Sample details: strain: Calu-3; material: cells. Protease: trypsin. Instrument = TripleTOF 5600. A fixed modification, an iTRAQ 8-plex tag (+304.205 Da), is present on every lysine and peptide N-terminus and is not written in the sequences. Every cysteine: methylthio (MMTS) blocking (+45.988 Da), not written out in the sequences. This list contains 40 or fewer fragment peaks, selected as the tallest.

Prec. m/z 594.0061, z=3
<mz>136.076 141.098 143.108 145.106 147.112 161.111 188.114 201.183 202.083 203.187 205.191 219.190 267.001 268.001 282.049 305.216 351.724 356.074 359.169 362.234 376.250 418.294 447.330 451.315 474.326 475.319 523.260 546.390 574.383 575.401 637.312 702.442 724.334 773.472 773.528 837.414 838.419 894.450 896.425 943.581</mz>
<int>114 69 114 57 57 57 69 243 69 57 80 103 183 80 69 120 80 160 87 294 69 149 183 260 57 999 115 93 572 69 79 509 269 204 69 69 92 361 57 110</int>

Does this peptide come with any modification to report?
No modifications to list.

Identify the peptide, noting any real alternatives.
- GLVQALGLSNFNSR, probability 99%

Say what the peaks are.
475.32 = b2, 574.38 = b3, 702.44 = b4, 894.45 = y8, 362.23 = b1, 724.33 = y6, 773.47 = b5, 447.33 = a2, 523.26 = y4, 943.58 = b7, 546.39 = a3, 359.17 = y3-NH3, 637.31 = y5, 202.08 = int SN, 837.41 = y7

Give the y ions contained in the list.
y4, y5, y6, y7 and y8.

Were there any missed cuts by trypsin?
No missed sites.

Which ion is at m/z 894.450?
The signal at m/z 894.450 is annotated y8: the last 8 residues (GLSNFNSR), charge 1+.